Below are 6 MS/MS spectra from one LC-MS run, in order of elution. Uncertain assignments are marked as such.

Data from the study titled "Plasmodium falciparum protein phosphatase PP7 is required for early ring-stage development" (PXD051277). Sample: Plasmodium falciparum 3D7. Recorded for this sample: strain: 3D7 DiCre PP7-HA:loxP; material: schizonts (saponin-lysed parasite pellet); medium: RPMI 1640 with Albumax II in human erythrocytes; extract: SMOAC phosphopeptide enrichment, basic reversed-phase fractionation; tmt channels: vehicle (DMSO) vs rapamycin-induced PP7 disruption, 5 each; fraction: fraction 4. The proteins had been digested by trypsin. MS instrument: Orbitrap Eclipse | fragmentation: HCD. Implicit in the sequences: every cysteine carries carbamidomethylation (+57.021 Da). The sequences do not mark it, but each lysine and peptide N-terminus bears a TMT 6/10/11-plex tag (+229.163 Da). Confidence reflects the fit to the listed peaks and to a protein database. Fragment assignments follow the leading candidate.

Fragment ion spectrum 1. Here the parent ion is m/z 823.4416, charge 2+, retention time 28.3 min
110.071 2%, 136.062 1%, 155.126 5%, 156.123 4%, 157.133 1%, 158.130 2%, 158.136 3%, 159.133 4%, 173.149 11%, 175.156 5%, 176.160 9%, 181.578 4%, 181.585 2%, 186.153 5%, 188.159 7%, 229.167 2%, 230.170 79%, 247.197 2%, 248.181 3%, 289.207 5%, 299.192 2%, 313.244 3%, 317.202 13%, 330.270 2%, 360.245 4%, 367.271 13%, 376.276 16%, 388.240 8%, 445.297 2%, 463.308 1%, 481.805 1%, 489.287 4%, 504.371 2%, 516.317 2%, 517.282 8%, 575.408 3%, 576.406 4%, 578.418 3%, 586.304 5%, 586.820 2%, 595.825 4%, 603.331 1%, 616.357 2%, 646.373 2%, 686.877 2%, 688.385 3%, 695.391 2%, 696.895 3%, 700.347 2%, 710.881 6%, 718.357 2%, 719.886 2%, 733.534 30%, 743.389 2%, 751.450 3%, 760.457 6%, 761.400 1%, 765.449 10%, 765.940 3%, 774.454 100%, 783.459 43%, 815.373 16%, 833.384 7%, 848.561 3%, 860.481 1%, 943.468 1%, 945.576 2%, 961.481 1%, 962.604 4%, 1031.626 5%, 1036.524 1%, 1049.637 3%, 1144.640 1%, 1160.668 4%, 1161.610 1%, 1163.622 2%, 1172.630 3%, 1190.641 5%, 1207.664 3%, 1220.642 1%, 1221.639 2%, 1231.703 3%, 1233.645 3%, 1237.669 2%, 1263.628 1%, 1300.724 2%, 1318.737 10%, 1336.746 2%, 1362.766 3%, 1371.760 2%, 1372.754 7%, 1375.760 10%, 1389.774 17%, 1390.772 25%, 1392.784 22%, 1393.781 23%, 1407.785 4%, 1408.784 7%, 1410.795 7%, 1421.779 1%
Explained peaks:
- 376.28: y1 +K
- 733.53: y2 +K
- 848.56: y3 +D
- 962.60: y4 +N
- 481.81: y4++
- 317.20: b1 +S
- 388.24: b2 +A
- 517.28: b3 +E
- 945.58: y4-NH3
- 1031.63: y5-H3PO4
- 516.32: y5-H3PO4++
- 1160.67: y6-H3PO4
- 1231.70: y7-H3PO4
- 616.36: y7-H3PO4++
- 586.30: b4-H3PO4
- 700.35: b5-H3PO4
- 815.37: b6-H3PO4
- 1172.63: b7-H3PO4
- 586.82: b7-H3PO4++
- 289.21: a1
- 360.25: a2
- 489.29: a3
- 774.45: prec-H3PO4++
- 230.17: intact tag
ID: SAES(+79.97)NDKK
Certainty: very strong, 99%
Modifications: phosphorylation on S4; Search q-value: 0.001; Source protein: Uncharacterized protein (PF3D7_1445700, Q8IL16); Residues whose order the peaks leave open: none

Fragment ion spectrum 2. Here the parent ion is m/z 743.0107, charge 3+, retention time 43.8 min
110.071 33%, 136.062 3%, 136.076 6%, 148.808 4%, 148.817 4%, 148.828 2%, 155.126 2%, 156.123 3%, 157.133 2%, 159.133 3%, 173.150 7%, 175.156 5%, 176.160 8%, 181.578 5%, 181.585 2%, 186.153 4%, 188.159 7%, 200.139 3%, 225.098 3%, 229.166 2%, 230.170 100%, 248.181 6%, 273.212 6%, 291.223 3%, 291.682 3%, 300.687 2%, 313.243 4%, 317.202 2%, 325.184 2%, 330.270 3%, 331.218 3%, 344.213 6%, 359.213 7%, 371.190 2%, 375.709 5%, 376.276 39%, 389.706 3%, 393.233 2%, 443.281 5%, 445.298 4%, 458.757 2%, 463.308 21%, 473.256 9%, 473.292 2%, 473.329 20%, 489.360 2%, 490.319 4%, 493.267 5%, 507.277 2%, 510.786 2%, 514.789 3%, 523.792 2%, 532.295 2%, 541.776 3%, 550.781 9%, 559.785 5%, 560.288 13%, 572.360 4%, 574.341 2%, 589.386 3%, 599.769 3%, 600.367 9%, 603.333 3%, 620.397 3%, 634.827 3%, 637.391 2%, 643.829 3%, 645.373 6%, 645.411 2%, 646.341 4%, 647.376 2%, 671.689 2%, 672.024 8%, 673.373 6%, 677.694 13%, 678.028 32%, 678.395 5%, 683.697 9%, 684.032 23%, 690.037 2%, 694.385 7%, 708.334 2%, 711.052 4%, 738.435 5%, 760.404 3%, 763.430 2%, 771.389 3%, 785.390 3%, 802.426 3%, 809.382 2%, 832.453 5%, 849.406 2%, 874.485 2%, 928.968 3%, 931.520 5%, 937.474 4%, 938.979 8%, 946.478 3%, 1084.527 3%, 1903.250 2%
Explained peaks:
- 376.28: y1 +K
- 463.31: y2 +S
- 600.37: y3 +H
- 300.69: y3++
- 763.43: y4 +Y
- 359.21: b1 +E
- 473.26: b2 +N
- 560.29: b3 +S
- 673.37: b4 +L
- 760.40: b5 +S
- 458.76: b6++ +R
- 599.77: b8++ +S(+79.97)D
- 445.30: y2-H2O
- 291.68: y3-H2O++
- 832.45: y5-H3PO4
- 931.52: y6-H3PO4
- 785.39: y11-H3PO4++
- 493.27: b7-H3PO4++
- 550.78: b8-H3PO4++
- 331.22: a1
- 532.30: a3
- 645.37: a4
- 110.07: immonium H
- 136.08: immonium Y
- 230.17: intact tag
ID: ENSLSRS(+79.97)DVS(+79.97)YHSK
Certainty: very strong, 98%
Modifications: phosphorylation on S7 and phosphorylation on S10; Source protein: Uncharacterized protein (PF3D7_1312800, Q8IEJ4); Residues whose order the peaks leave open: S7-D8, V9-S10

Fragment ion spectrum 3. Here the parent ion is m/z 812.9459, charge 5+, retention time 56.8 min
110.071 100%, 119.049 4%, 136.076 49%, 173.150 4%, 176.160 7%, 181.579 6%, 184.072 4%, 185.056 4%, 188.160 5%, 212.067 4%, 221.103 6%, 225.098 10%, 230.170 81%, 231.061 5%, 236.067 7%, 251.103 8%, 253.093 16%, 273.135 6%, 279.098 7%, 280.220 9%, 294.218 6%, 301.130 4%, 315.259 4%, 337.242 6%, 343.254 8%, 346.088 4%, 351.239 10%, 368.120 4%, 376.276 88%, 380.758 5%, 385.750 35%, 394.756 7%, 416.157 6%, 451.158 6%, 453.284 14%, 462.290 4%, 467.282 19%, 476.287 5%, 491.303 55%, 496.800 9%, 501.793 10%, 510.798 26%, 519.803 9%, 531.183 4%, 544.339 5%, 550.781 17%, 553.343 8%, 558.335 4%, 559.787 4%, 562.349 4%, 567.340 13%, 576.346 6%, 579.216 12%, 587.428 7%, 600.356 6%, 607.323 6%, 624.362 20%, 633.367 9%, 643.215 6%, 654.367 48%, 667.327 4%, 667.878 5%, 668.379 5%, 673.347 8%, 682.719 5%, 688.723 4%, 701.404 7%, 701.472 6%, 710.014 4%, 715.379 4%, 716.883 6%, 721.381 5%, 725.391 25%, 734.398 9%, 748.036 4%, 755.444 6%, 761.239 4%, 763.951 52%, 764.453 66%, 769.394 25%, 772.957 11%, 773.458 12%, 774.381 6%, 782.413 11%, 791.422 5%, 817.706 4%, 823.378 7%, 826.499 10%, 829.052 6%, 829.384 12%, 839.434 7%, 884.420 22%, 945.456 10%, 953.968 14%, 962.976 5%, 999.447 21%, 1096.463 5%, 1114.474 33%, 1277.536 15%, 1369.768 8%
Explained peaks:
- 376.28: y1 +K
- 491.30: y2 +D
- 654.37: y3 +Y
- 769.39: y4 +D
- 884.42: y5 +D
- 999.45: y6 +D
- 1114.47: y7 +D
- 1277.54: y8 +Y
- 587.43: b1 +K
- 294.22: b1++
- 701.47: b2 +N
- 351.24: b2++
- 559.79: b5++ +S(+79.97)YS
- 673.35: b7++ +LN
- 774.38: b9++ +SD
- 1096.46: y7-H2O
- 385.75: b3-H3PO4++
- 467.28: b4-H3PO4++
- 510.80: b5-H3PO4++
- 550.78: b5-H2O++
- 567.34: b6-H3PO4++
- 607.32: b6-H2O++
- 624.36: b7-H3PO4++
- 667.88: b8-H3PO4++
- 725.39: b9-H3PO4++
- 782.41: b10-H3PO4++
- 839.43: b11-H3PO4++
- 953.97: b13-H3PO4++
- 225.10: int DH-CO
- 231.06: int DD
- 251.10: int YS
- 253.09: int DH
- 273.14: int HY-CO
- 279.10: int YD
- 301.13: int HY
- 346.09: int DDD
- 368.12: int DDH
- 416.16: int DHY
- 531.18: int S(+79.97)YSL
- 110.07: immonium H
- 136.08: immonium Y
- 230.17: intact tag
- 668.38: b8-H3PO4++ isotope
ID: KNS(+79.97)YSLNSDNNNDHM(+15.99)QDDHYDDDDYDK
Certainty: strong, 85%
Other candidates: KNSYS(+79.97)LNSDNNNDHM(+15.99)QDDHYDDDDYDK (very weak, 10%)
Positional isomers that this scan does not fully resolve.
Modifications: phosphorylation on S3 and oxidation on M15; Source protein: AP complex subunit beta (PF3D7_0528100, Q8I3I6); Residues whose order the peaks leave open: S3-S5, L6-N7, S8-D9, N10-H19

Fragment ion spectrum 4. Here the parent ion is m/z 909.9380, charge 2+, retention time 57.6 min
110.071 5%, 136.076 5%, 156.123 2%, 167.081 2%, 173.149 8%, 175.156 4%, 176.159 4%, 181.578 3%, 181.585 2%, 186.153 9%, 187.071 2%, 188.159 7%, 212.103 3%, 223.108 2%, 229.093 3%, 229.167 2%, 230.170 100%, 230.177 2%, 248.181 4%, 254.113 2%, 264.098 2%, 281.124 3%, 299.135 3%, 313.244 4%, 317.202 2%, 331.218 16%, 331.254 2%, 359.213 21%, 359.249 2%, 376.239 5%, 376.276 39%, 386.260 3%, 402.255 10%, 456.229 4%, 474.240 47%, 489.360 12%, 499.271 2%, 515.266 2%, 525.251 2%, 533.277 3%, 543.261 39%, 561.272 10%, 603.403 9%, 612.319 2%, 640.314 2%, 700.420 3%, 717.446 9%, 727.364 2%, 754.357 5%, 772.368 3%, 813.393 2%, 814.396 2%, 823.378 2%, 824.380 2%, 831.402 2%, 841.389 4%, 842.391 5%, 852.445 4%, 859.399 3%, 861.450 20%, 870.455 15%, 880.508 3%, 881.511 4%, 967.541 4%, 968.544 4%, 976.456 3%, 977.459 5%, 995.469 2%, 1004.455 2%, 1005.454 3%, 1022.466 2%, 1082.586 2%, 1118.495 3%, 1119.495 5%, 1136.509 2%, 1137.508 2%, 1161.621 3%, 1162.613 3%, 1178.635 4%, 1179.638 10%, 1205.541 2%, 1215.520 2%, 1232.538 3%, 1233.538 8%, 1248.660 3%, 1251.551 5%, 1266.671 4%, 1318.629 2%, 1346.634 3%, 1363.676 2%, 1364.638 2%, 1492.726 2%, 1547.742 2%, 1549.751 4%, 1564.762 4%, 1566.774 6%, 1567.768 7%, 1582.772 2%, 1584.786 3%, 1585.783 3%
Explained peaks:
- 376.28: y1 +K
- 489.36: y2 +I
- 603.40: y3 +N
- 717.45: y4 +N
- 880.51: y5 +Y
- 967.54: y6 +S
- 1178.64: y8 +PN
- 359.21: b1 +E
- 474.24: b2 +D
- 359.25: y1-NH3
- 700.42: y4-NH3
- 456.23: b2-H2O
- 543.26: b3-H3PO4
- 640.31: b4-H3PO4
- 754.36: b5-H3PO4
- 841.39: b6-H3PO4
- 1004.46: b7-H3PO4
- 1118.50: b8-H3PO4
- 1232.54: b9-H3PO4
- 331.22: a1
- 281.12: int PNS-H2O
- 299.14: int PNS
- 136.08: immonium Y
- 230.17: intact tag
ID: EDS(+79.97)PNSYNNIK
Certainty: very strong, 98%
Modifications: phosphorylation on S3; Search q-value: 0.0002; Source protein: Flap endonuclease 1 (FEN1, Q7K734); Residues whose order the peaks leave open: P4-N5

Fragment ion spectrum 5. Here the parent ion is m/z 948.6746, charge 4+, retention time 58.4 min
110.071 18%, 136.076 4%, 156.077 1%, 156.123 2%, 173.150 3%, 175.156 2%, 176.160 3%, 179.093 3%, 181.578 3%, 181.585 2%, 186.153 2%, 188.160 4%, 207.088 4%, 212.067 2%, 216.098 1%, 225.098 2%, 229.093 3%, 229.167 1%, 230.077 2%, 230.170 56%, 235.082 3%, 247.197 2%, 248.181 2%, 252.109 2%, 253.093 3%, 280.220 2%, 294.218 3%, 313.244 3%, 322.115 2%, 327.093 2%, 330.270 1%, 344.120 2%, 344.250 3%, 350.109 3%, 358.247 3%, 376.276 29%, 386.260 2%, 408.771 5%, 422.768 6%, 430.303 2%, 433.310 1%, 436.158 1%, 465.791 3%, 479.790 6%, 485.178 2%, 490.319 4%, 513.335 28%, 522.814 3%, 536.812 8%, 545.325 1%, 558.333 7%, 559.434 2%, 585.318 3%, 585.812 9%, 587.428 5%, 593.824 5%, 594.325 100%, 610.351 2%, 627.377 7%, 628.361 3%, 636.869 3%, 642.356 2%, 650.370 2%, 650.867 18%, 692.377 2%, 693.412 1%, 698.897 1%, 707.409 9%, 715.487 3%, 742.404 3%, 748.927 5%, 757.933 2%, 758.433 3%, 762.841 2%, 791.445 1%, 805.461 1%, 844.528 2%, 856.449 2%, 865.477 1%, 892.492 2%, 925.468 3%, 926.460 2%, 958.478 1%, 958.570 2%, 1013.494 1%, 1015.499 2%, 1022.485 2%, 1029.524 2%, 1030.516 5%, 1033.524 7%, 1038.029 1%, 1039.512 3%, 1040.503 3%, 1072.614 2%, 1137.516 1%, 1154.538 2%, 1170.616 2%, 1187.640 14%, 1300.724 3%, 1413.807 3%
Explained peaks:
- 376.28: y1 +K
- 513.34: y2 +H
- 627.38: y3 +N
- 742.40: y4 +D
- 856.45: y5 +N
- 587.43: b1 +K
- 294.22: b1++
- 715.49: b2 +Q
- 358.25: b2++
- 844.53: b3 +E
- 422.77: b3++
- 958.57: b4 +N
- 479.79: b4++
- 1072.61: b5 +N
- 536.81: b5++
- 1187.64: b6 +D
- 594.33: b6++
- 1300.72: b7 +I
- 650.87: b7++
- 1413.81: b8 +L
- 707.41: b8++
- 757.93: b9++ +T
- 865.48: b11++ +TN
- 610.35: y3-NH3
- 925.47: y6-H3PO4
- 1039.51: y7-H3PO4
- 1154.54: y8-H3PO4
- 1170.62: b6-NH3
- 585.32: b6-H2O++
- 585.81: b6-NH3++
- 642.36: b7-NH3++
- 698.90: b8-NH3++
- 748.93: b9-H2O++
- 559.43: a1
- 207.09: int SH-H2O
- 216.10: int TN
- 225.10: int SH
- 229.09: int NN
- 230.08: int ND
- 252.11: int NH
- 253.09: int HD
- 344.12: int NND
- 110.07: immonium H
- 136.08: immonium Y
- 230.17: intact tag
- 758.43: b9++ isotope
ID: KQENNDILTTNNNDY(+79.97)SHDNS(+79.97)NDNHK
Certainty: very weak, 35%
Other candidates: KQENNDILTTNNNDYS(+79.97)HDNS(+79.97)NDNHK (very weak, 35%); KQENNDILT(+79.97)TNNNDYSHDNS(+79.97)NDNHK (very weak, 10%); KQENNDILTTNNNDY(+79.97)S(+79.97)HDNSNDNHK (very weak, 5%)
Positional isomers that this scan does not fully resolve.
Source protein: Phosphoglycerate mutase (PF3D7_1409600, Q8ILZ9)

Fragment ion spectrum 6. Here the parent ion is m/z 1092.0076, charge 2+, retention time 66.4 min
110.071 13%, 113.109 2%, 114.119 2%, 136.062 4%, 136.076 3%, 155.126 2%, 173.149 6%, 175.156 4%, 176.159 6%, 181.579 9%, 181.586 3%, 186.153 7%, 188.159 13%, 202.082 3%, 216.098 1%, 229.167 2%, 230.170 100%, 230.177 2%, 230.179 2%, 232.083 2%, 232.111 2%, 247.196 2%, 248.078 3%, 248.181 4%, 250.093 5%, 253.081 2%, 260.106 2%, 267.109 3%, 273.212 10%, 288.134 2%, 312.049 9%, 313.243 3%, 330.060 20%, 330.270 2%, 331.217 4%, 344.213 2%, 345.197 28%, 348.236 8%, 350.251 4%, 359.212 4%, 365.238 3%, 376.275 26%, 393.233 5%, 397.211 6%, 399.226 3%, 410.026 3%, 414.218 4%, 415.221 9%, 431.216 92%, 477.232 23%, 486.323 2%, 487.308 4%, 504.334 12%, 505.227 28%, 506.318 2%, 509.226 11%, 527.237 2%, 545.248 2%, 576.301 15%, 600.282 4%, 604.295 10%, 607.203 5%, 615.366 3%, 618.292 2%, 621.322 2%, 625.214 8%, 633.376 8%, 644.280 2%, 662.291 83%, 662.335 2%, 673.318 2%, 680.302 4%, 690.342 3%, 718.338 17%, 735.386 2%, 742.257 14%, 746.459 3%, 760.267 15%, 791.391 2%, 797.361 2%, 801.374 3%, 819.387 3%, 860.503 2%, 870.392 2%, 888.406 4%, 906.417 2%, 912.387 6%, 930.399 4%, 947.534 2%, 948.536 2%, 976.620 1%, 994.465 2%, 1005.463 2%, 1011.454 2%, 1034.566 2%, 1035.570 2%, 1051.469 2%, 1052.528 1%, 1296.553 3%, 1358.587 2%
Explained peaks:
- 376.28: y1 +K
- 504.33: y2 +Q
- 633.38: y3 +E
- 746.46: y4 +I
- 860.50: y5 +N
- 947.53: y6 +S
- 1034.57: y7 +S
- 345.20: b1 +D
- 505.23: b2 +C
- 604.30: b3 +V
- 718.34: b4 +N
- 819.39: b5 +T
- 486.32: y2-H2O
- 487.31: y2-NH3
- 615.37: y3-H2O
- 801.37: b5-H2O
- 888.41: b6-H3PO4
- 1051.47: b7-H3PO4
- 477.23: a2
- 576.30: a3
- 690.34: a4
- 791.39: a5
- 136.08: immonium Y
- 230.17: intact tag
- 948.54: y6 isotope
- 1035.57: y7 isotope
ID: DCVNTS(+79.97)YSSNIEQK
Certainty: weak, 50%
Other candidates: DCVNTSY(+79.97)SSNIEQK (very weak, 30%); DCVNTSYS(+79.97)SNIEQK (very weak, 15%)
Positional isomers that this scan does not fully resolve.
Source protein: RNA-binding protein 25, putative (PF3D7_0610200, C6KSU9)